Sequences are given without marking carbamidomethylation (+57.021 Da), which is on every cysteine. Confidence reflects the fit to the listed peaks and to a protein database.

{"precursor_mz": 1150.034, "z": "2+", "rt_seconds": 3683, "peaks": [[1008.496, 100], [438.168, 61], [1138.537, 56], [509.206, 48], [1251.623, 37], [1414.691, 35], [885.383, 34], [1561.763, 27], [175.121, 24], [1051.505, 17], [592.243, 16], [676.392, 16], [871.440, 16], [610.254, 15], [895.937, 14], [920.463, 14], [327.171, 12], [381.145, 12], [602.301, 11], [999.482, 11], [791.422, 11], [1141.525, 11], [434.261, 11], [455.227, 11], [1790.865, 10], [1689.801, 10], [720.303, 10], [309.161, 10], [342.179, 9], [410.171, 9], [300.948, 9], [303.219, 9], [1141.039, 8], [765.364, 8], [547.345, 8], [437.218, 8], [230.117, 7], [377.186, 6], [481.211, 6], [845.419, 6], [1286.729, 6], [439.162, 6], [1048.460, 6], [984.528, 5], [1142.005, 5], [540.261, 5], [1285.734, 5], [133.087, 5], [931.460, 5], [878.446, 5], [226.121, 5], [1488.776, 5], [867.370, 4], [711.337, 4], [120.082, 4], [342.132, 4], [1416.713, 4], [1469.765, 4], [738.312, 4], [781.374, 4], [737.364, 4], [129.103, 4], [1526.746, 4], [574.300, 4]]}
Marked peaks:
m/z 175.121: y1
m/z 303.219: y2
m/z 434.261: y3
m/z 547.345: y4
m/z 676.392: y5
m/z 791.422: y6
m/z 920.463: y7
m/z 1051.505: y8
m/z 1138.537: y9
m/z 1251.623: y10
m/z 1414.691: y11
m/z 1561.763: y12
m/z 781.374: y12^2
m/z 1689.801: y13
m/z 845.419: y13^2
m/z 1790.865: y14
m/z 895.937: y14^2
m/z 931.460: y15^2
m/z 1008.496: y17^2
m/z 381.145: b4
m/z 438.168: b5
m/z 509.206: b6
m/z 610.254: b7
m/z 738.312: b8
m/z 885.383: b9
m/z 1048.460: b10
m/z 999.482: y17-H2O^2
m/z 592.243: b7-H2O
m/z 720.303: b8-H2O
m/z 867.370: b9-H2O
m/z 410.171: a5
m/z 481.211: a6
m/z 1141.039: prec-H2O^2
m/z 1141.525: prec-NH3^2
m/z 226.121: internal PGA
m/z 230.117: internal TQ
m/z 327.171: internal PGAT
m/z 377.186: internal TQF
m/z 602.301: internal PGATQF
m/z 120.082: Imm-F
Proposed sequence: (-17.03)-QGDPGATQFYLSMEDELMKR - 99%
Formula: C99H151N25O34S2; Theoretical neutral mass: 2298.0297 Da; Intensity explained: 83%; Backbone bonds with an ion: 17 of 19; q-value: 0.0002; Protein: Protein translocase subunit SecA (secA, A0A2X0R1Y7); Precursor neutral mass: 2298.053 Da; Residues the ladder does not order: Q1-D3

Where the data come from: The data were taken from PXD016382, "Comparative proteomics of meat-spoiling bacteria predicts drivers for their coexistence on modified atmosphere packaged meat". Experimental condition: material: bacterial cells; medium: meat simulation medium; time: exponential growth phase. Enzyme: trypsin. The instrument in this experiment was Q Exactive HF-X; ions were fragmented by HCD.